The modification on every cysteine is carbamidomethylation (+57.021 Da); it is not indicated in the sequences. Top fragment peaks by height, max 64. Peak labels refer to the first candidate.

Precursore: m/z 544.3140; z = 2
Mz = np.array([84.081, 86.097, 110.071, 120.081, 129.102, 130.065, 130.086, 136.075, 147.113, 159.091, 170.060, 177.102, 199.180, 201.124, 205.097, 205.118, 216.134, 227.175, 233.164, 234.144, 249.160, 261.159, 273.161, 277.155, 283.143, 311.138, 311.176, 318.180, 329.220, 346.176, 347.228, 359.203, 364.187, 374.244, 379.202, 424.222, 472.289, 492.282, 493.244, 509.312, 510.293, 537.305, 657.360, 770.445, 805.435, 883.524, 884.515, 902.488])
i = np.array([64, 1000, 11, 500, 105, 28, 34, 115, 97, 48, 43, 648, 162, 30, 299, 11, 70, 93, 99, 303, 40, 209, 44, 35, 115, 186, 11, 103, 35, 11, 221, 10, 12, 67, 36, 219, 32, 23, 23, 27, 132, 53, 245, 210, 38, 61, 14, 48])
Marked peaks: y1 (147.11); y2 (234.14); y3 (347.23); y4 (510.29); y5 (657.36); y6 (770.45); y7 (883.52); b2 (205.10); b3 (318.18); y1-H2O (129.10); y1-NH3 (130.09); y2-H2O (216.13); y3-H2O (329.22); y4-H2O (492.28); a2 (177.10); internal II-CO (199.18); internal LS (201.12); internal II (227.18); internal FI-CO (233.16); internal YL-CO (249.16); internal FI (261.16); internal YL (277.16); internal FY-CO (283.14); internal FY (311.14); internal YLS-H2O (346.18); internal YLS (364.19); internal FII (374.24); internal IFY (424.22); internal IIFY (537.31); immonium K-NH3 (84.08); immonium L/I (86.10); immonium F (120.08); immonium Y (136.08)
Putative peptide: GFIIFYLSK [very strong, 99%]
Molecular formula: C56H82N10O12
Error: +1.9 ppm
Share of listed intensity explained: 93%
Residues whose order the peaks leave open: G1-F2

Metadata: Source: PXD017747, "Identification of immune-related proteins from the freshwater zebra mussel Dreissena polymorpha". The sample was sourced from Dreissena polymorpha. Protein digestion was performed with trypsin. Mass spectrometer used: Q Exactive HF.